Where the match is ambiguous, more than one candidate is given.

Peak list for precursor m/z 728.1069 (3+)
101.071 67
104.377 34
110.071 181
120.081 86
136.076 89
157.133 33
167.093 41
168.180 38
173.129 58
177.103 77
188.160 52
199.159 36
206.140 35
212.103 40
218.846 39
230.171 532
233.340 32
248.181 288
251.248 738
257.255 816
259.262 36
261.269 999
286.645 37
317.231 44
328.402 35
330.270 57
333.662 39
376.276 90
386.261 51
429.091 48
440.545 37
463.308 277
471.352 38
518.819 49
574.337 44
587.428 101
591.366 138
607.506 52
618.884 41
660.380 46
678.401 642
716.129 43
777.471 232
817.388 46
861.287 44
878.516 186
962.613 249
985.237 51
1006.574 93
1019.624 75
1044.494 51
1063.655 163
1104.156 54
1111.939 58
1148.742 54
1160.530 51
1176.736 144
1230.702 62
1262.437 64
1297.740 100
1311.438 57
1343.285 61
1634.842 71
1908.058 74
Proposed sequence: [TMT6plex]-K[TMT6plex]IFDTIQTVSQSK[TMT6plex]
Confidence: very high, 99%
Mods: a TMT 6/10/11-plex tag on the N-terminus, a TMT 6/10/11-plex tag on K1 and a TMT 6/10/11-plex tag on K13
Molecular formula: C90[13C]12H171N20[15N]3O28
Calculated monoisotopic mass: 2181.2978 Da
Precursor neutral mass: 2181.299 Da
Explained peaks: 678.40 = y4; 230.17 = whole tag; 463.31 = y2; 962.61 = b4; 777.47 = y5; 878.52 = y6; 1063.66 = b5; 1176.74 = b6; 591.37 = y3; 587.43 = b1; 1006.57 = y7; 376.28 = y1; 120.08 = F immonium; 101.07 = Q immonium; 1148.74 = a6; 574.34 = y3-NH3

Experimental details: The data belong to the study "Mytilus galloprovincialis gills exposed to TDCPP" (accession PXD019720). Species sampled: Mytilus galloprovincialis. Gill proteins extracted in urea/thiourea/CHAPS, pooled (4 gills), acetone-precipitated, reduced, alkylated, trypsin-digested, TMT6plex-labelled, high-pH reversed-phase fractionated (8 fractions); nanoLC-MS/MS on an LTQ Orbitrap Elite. Recorded for this sample: run type: fraction series; material: gills; mixed conditions: control, solvent control (acetone) and TDCPP 10 µg/L at 7 and 28 days; extract: high pH reversed-phase peptide fraction; fraction: fraction 8. Enzyme used for proteolysis: trypsin. Instrument = LTQ Orbitrap Elite.